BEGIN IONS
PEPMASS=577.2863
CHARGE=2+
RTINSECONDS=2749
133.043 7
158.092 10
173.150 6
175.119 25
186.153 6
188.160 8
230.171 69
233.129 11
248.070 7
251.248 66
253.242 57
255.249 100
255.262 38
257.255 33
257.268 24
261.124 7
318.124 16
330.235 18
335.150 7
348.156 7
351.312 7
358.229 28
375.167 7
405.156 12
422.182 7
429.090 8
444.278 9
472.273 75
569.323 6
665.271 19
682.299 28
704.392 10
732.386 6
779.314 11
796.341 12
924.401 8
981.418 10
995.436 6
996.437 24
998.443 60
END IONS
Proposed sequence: [+229.1629]-QNPYSC[+57.0215]R
Match probability: 0.99
Explained intensity: 45% | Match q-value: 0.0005 | Protein's organism: Cyprinodon variegatus | Observed mass: 1152.558 Da
Assigned peaks:
133.04: immonium C(cam)
158.09: y1-17
175.12: y1
230.17: whole tag
318.12: y2-17
330.24: a1
335.15: y2
348.16: int(PYS)
358.23: b1
375.17: int(NPY)
405.16: y3-17
422.18: y3
444.28: a2
472.27: b2
569.32: b3
665.27: y5-17
682.30: y5
704.39: a4
732.39: b4
779.31: y6-17
796.34: y6

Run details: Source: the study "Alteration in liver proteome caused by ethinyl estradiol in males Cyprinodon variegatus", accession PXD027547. organism=Cyprinodon variegatus. Sample conditions: run type: fraction series; material: liver; sex: male; TMT mix: 5 ethinyl estradiol 100 ng/L pools and 5 solvent control (DMSO) pools; time: 7 days exposure. Protease for the digest: trypsin. These spectra were measured on LTQ Orbitrap Elite.